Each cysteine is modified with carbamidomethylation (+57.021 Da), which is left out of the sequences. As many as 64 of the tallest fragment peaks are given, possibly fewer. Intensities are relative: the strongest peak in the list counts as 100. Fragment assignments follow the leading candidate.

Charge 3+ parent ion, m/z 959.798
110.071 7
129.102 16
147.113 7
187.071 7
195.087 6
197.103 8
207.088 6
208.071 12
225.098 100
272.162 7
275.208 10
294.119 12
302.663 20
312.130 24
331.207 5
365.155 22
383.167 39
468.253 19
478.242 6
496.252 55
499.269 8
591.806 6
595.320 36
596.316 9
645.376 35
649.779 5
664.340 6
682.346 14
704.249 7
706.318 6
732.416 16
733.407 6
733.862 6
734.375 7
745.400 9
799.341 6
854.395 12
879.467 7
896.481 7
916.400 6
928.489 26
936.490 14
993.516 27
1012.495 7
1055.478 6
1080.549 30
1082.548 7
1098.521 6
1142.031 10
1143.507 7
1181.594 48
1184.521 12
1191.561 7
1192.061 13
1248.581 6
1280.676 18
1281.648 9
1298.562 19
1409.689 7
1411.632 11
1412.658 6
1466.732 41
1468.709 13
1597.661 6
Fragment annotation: 147.11 is y(1) +K | 275.21 is y(2) +K | 645.38 is y(5) +PCL | 732.42 is y(6) +S | 879.47 is y(7) +F | 936.49 is y(8) +G | 993.52 is y(9) +G | 1080.55 is y(10) +S | 1181.59 is y(11) +T | 1280.68 is y(12) +V | 1409.69 is y(13) +E | 1466.73 is y(14) +G | 733.86 is y(14)++ | 1012.50 is y(20)++ | 1098.52 is y(22)++ +GD | 1142.03 is y(23)++ +S | 1191.56 is y(24)++ +V | 225.10 is b(2) +SH | 312.13 is b(3) +S | 383.17 is b(4) +A | 496.25 is b(5) +I | 595.32 is b(6) +V | 682.35 is b(7) +S | 854.40 is b(9) +GD | 1055.48 is b(12) +GSG | 1184.52 is b(13) +E | 1298.56 is b(14) +N | 649.78 is b(14)++ | 1411.63 is b(15) +I | 706.32 is b(15)++ | 129.10 is y(1)-H2O | 207.09 is b(2)-H2O | 294.12 is b(3)-H2O | 365.16 is b(4)-H2O | 478.24 is b(5)-H2O | 664.34 is b(7)-H2O | 197.10 is a(2) | 468.25 is a(5) | 187.07 is internal GE | 272.16 is internal SAI | 499.27 is internal PCLK | 110.07 is H immonium | 1192.06 is y(24)++ iso1
Potential peptides:
* SHSAIVSGDGSGENIGEVTSGGFSPCLKK	confident, 99%
Mods: only the fixed ones
Chemical formula: C120H193N35O45S
Calculated monoisotopic mass: 2876.3611 Da
Share of listed intensity explained: 81%
Bonds covered: 22 of 28
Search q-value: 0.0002
From protein: Aminomethyltransferase (LOC100824957, I1J202)
Position in protein: 338-366

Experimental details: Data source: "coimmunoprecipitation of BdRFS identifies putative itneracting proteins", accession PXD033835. Source organism: Brachypodium distachyon. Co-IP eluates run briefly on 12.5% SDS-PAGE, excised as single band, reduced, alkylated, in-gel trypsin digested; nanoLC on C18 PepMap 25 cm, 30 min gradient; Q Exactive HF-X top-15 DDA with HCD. The sample: material: leaf; health: healthy; extract: co-immunoprecipitation eluate, in-gel trypsin digest. Protein digestion was performed with trypsin. Peptide fragmentation: HCD.